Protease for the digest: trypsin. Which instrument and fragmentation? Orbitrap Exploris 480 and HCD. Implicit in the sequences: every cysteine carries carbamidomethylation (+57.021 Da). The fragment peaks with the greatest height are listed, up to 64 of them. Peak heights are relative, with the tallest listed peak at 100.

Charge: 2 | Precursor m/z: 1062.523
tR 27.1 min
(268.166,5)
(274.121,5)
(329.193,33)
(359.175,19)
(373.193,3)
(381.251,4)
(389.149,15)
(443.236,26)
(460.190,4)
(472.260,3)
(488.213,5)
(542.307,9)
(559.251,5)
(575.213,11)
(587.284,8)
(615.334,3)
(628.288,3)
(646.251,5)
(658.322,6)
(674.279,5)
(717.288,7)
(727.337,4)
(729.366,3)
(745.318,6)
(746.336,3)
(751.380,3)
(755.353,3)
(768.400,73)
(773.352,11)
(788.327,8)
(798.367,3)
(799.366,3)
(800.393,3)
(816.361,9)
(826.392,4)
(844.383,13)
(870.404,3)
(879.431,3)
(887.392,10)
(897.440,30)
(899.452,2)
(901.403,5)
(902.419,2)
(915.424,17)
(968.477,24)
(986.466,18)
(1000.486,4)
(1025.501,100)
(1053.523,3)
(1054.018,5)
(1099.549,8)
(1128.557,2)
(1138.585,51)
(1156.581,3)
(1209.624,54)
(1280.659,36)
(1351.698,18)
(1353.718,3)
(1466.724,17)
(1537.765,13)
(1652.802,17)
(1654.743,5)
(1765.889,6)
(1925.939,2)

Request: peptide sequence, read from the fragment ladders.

The uncharged mass of the precursor at m/z 1062.523 (2+) is 2123.031 Da.

From the C-terminus, the y series, with water plus one proton (19.018) as its origin:
y? 329.193: +310.175 = an open gap
y? 443.236: +114.043 = N
y? 542.307: +99.071 = V
y? 768.400: +226.093 = possibly E + P
y? 897.440: +129.040 = E
y? 968.477: +71.037 = A
y? 1025.501: +57.024 = G
y? 1138.585: +113.084 = L/I
y? 1209.624: +71.039 = A
y? 1280.659: +71.035 = A
y? 1351.698: +71.039 = A
y? 1466.724: +115.026 = D
y? 1537.765: +71.041 = A
y? 1652.802: +115.037 = D
y? 1765.889: +113.087 = L/I
Intact peptide (MH+) less the final y ion: 358.15 = an open gap

The b ladder begins at 1.007 (a proton) and is read from the N-terminus:
b? 359.175: +358.168 = an open gap
b? 472.260: +113.085 = L/I
b? 587.284: +115.024 = D
b? 658.322: +71.038 = A
b? 773.352: +115.030 = D
b? 844.383: +71.031 = A
b? 915.424: +71.041 = A
b? 986.466: +71.042 = A
b? 1099.549: +113.083 = L/I
b? 1156.581: +57.032 = G

That gives (358.168 Da)LDADAAALGAE(226.093 Da)VN(310.175 Da); these steps do not settle the rest. L = Leu or Ile.

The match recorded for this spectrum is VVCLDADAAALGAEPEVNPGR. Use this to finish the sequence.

VVC[Carbamidomethyl] accounts for the 358.168 gap (calc. 358.167).
PE accounts for the 226.093 gap (calc. 226.095).
PGR accounts for the 310.175 gap (calc. 310.175).
Whole peptide: calculated 2123.032 Da, measured 2123.031.

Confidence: high
Fragment annotation: int CL 274.121, y3 329.193, b3 359.175, int VCL 373.193, int CLD 389.149, y4 443.236, int CLDA 460.190, b4 472.260, y5 542.307, b5 587.284, b6 658.322, y7-NH3 751.380, y7 768.400, b7 773.352, b8 844.383, y8-H2O 879.431, y8 897.440, b9 915.424, y9 968.477, b10 986.466, y10 1025.501, p-H2O^2+ 1053.523, p-NH3^2+ 1054.018, b11 1099.549, y11 1138.585, b12 1156.581, y12 1209.624, y13 1280.659, y14 1351.698, y15 1466.724, y16 1537.765, y17 1652.802, y18 1765.889